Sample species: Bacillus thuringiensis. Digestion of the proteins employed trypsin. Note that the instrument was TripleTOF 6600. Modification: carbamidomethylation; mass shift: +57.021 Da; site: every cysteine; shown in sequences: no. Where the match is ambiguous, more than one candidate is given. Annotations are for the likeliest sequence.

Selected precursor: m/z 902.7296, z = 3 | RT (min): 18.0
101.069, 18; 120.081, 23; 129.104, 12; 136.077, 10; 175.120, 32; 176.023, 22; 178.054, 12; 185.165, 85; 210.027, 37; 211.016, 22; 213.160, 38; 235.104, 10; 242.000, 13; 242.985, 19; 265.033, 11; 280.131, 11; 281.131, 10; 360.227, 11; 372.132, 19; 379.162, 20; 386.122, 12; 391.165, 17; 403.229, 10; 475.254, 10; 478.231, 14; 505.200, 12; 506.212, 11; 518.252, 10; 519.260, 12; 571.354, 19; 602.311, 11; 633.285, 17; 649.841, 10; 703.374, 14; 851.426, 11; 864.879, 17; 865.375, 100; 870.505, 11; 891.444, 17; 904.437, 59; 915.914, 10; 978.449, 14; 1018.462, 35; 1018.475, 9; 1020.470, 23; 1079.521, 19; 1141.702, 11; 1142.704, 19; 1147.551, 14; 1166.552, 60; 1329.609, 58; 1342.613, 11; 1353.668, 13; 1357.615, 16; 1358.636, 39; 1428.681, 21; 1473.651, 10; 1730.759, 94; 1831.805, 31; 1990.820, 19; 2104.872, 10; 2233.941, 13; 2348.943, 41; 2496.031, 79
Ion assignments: 175.120 y1, 403.229 y3, 518.252 y4, 633.285 y5, 1018.462 y8, 1357.615 y11, 864.879 y14++, 213.160 b2, 360.227 b3, 475.254 b4, 185.165 a2, 372.132 internal-PCN, 505.200 internal-FDQN, 120.081 imm(F)
Putative IDs:
1. VIFDQNCTPCNPNQPCKDDLDR [90%]
Mods: only the fixed ones | Chemical formula: C110H172N34O40S3 | Precursor error: +1.4 ppm | Explained intensity: 22% | Bond coverage: 10 of 21 | Taxon: Bacillus thuringiensis | Measured neutral mass: 2705.167 Da | Residues whose order the peaks leave open: V1-I2, Q5-T8, P9-N11, P12-Q14, P15-K17, L20-D21